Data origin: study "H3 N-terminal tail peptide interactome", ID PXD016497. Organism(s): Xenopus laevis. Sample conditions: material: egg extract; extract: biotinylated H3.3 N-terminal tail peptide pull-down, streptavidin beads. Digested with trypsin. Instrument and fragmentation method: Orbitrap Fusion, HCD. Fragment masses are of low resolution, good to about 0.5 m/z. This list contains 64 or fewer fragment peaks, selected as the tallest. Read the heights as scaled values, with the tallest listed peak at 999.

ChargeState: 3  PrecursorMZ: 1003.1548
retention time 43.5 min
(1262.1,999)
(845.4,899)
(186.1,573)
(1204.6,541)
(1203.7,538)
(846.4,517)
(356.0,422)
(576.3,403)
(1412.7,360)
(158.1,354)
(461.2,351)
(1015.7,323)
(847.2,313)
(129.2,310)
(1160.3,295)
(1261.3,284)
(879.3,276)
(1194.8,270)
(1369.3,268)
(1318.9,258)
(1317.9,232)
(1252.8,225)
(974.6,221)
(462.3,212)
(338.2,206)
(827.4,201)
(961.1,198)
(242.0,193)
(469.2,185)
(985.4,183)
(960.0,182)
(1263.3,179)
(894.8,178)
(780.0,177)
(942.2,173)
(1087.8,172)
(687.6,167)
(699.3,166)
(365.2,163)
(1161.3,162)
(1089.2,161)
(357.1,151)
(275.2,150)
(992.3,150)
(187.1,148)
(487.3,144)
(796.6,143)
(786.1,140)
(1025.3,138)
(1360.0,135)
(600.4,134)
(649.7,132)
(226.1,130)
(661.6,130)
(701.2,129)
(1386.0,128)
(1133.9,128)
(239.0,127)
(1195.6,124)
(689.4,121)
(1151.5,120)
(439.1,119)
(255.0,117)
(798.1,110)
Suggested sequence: NASTIN[+0.9840]SGSQQQAQSMSSIIKPGDDWKK 75%; alternatively NASTINSGSQ[+0.9840]QQAQSMSSIIKPGDDWKK 10%; alternatively other 15%
These differ only in where the modification sits.
Protein's organism: Xenopus laevis
Labelled peaks (first sequence): 275.2 (y2); 461.2 (y3); 576.3 (y4); 845.4 (y7); 687.6 (y12²⁺); 796.6 (y14²⁺); 960.0 (y17²⁺); 1160.3 (y21²⁺); 1203.7 (y22²⁺); 1261.3 (y23²⁺); 1317.9 (y24²⁺); 186.1 (b2); 487.3 (b5); 689.4 (b7); 129.2 (y1-H2O); 827.4 (y7-H2O); 1194.8 (y22-H2O²⁺); 255.0 (b3-H2O); 469.2 (b5-H2O); 158.1 (a2); 846.4 (y7 M+1)